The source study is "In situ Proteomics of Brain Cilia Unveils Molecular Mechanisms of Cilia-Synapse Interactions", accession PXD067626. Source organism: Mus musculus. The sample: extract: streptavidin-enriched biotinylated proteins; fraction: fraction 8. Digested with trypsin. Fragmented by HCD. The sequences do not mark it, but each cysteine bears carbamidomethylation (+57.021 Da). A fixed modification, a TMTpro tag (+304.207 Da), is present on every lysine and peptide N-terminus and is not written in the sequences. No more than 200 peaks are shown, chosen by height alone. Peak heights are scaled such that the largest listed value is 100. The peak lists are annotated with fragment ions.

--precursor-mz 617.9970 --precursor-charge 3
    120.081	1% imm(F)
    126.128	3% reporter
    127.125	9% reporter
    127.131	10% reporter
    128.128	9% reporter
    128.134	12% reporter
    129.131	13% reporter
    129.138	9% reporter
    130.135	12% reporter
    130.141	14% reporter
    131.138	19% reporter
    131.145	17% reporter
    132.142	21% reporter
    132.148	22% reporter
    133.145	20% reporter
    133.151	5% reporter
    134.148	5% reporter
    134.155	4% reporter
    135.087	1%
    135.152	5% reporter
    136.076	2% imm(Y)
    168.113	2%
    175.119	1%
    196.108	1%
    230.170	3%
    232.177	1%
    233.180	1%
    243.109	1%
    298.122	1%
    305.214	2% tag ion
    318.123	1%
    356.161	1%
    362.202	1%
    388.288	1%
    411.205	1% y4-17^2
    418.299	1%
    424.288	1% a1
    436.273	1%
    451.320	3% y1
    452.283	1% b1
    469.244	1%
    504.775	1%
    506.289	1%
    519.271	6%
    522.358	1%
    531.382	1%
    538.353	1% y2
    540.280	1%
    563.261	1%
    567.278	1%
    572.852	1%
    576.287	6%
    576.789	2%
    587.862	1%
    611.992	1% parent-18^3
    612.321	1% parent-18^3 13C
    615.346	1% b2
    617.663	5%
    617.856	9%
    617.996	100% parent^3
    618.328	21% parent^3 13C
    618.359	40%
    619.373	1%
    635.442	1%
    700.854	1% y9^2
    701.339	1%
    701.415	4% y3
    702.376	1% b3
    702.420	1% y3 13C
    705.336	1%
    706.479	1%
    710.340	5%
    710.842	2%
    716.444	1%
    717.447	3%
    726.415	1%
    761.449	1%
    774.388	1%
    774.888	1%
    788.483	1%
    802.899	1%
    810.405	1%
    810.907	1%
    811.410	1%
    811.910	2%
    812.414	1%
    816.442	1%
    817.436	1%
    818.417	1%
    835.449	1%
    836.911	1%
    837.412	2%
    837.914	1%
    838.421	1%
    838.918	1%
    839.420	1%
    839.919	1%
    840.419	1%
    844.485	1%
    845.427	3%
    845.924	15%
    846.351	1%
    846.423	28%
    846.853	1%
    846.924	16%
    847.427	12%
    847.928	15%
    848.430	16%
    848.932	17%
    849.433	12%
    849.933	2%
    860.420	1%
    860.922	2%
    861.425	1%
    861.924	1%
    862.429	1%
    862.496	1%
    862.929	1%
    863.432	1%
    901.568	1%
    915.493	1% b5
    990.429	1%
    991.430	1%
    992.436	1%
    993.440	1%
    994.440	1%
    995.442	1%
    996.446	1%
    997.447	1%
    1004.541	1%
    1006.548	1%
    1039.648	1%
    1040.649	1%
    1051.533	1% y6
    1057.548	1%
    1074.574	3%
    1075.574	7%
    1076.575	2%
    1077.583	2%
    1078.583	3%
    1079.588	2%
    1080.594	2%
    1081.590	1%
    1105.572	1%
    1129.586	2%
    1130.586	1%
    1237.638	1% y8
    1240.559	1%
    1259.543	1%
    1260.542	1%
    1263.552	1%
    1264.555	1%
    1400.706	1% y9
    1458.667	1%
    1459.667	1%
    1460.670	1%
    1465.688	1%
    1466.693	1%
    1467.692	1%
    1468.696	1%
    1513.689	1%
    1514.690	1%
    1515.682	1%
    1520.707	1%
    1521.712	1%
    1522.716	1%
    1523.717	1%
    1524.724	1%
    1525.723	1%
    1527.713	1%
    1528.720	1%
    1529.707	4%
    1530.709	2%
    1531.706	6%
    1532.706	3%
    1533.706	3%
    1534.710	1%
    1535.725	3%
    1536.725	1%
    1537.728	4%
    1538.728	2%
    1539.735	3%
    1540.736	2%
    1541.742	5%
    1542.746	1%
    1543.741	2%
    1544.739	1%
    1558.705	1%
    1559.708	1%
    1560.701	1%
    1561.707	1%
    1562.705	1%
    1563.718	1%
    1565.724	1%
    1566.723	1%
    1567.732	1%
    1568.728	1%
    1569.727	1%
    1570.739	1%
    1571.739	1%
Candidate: FYSVNVDYSK + a sodium ion in place of a proton (+21.982 Da) (site open)
Confidence: 0.40